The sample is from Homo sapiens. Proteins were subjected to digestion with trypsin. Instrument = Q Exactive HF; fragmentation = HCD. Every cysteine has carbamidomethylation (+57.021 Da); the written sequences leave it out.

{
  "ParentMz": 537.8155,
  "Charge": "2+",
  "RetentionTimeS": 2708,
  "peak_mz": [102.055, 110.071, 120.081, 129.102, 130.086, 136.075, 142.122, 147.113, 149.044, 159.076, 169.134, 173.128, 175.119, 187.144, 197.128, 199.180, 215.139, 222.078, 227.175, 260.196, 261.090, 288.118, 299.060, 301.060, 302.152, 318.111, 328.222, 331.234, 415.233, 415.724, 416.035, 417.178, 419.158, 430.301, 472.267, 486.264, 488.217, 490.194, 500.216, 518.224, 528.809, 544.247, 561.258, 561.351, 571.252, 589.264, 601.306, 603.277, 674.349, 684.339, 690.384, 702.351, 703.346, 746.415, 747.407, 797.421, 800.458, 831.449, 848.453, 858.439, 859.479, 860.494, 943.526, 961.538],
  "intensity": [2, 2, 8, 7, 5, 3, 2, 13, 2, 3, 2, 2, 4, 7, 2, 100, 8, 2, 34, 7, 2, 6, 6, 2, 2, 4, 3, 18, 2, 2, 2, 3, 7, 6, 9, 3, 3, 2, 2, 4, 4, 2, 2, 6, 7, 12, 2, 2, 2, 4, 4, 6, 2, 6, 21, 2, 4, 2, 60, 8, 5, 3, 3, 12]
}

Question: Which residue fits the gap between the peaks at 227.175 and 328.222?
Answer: The distance between the peaks is 101.047, which fits the residue mass of threonine (T), 101.048.

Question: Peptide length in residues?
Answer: 10 amino acid residues.

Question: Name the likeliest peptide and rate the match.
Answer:
1) ILTGEMVAIK 99%

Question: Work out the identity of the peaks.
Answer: {"199.180": "a2", "848.453": "y8", "227.175": "b2", "747.407": "y7", "331.234": "y3", "147.113": "y1", "961.538": "y9", "472.267": "y9-H2O++", "215.139": "internal-LT", "187.144": "internal-LT-CO", "129.102": "y1-H2O", "260.196": "y2", "419.158": "internal-TGEM", "430.301": "y4", "288.118": "internal-TGE", "130.086": "y1-NH3", "690.384": "y6", "528.809": "parent-H2O++", "318.111": "internal-GEM", "328.222": "b3", "943.526": "y9-H2O", "159.076": "internal-TG", "417.178": "internal-GEMV", "797.421": "b8-H2O", "302.152": "internal-MVA", "197.128": "internal-LT-H2O", "102.055": "imm E", "261.090": "internal-EM", "415.724": "y8-H2O++", "415.233": "internal-MVAI"}

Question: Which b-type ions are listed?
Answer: b2 and b3.

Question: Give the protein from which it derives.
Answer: Maternal embryonic leucine zipper kinase (MELK, Q14680), residues 31 to 40.